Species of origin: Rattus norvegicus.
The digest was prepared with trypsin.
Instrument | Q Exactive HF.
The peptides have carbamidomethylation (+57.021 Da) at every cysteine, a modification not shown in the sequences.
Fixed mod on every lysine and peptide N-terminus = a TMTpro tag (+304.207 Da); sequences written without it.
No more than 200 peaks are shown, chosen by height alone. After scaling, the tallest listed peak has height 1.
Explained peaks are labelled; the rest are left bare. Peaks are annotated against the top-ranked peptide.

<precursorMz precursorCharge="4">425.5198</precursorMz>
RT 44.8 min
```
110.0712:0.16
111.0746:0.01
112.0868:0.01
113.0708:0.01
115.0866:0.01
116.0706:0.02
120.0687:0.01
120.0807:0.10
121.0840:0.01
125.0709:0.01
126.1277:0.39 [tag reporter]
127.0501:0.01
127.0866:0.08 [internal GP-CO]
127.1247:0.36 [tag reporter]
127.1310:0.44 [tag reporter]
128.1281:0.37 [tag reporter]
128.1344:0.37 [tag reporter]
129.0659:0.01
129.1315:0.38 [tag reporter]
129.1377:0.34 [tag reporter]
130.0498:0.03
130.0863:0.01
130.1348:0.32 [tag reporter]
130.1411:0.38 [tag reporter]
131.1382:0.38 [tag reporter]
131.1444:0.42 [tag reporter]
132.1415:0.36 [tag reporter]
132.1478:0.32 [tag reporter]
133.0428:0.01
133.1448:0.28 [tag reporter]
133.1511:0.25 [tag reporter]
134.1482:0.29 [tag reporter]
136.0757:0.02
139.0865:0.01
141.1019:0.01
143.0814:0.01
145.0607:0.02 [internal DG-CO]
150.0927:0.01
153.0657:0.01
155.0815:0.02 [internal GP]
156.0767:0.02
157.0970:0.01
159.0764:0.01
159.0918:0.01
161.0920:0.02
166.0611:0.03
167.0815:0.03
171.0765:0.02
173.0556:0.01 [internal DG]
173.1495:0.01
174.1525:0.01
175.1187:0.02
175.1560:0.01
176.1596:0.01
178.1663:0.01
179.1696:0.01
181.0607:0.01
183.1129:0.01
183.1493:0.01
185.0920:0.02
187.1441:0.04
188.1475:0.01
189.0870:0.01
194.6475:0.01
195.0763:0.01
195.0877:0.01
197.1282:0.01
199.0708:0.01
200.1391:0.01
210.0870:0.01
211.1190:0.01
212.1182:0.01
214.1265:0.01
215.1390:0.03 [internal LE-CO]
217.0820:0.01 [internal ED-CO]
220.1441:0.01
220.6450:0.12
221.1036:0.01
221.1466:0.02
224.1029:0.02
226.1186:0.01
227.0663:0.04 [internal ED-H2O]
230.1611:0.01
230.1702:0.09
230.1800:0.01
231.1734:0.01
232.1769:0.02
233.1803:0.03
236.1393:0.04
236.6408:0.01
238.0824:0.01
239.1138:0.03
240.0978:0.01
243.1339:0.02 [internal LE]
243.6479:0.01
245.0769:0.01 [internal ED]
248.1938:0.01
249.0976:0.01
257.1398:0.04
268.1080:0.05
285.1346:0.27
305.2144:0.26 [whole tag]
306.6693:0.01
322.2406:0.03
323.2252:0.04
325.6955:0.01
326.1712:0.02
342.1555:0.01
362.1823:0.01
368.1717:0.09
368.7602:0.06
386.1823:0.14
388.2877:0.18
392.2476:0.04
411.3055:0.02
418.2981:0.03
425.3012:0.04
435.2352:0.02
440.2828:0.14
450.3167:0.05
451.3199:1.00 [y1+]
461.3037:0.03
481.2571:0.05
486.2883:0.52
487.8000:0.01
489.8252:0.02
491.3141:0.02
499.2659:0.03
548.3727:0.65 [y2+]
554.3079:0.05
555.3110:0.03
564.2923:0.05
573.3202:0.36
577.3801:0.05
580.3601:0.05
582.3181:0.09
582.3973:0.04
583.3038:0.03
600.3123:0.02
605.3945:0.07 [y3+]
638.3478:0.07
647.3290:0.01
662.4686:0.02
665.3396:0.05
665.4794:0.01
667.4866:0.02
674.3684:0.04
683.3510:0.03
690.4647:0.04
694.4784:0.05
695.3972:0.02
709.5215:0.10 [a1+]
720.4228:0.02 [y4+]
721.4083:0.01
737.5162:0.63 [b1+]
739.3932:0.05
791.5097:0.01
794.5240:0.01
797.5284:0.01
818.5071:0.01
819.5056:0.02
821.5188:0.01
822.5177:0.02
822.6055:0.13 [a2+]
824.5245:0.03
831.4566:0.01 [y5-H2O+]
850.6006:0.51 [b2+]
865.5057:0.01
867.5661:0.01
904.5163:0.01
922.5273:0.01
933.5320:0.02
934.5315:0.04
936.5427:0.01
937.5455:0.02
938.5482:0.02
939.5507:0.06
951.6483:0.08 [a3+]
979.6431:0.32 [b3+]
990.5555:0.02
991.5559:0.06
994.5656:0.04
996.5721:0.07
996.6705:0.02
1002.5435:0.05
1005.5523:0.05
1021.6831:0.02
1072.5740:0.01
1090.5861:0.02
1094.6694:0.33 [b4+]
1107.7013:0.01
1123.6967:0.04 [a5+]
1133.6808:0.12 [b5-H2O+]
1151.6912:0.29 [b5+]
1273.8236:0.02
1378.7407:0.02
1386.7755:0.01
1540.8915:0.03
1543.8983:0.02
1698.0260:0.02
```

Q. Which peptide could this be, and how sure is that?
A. KLEDGPK
How sure: firm, 99%

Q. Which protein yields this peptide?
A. Elongation factor 1-alpha 1 (Eef1a1, P62630), residues 386 to 392; it is shared, with other genes numbering 2.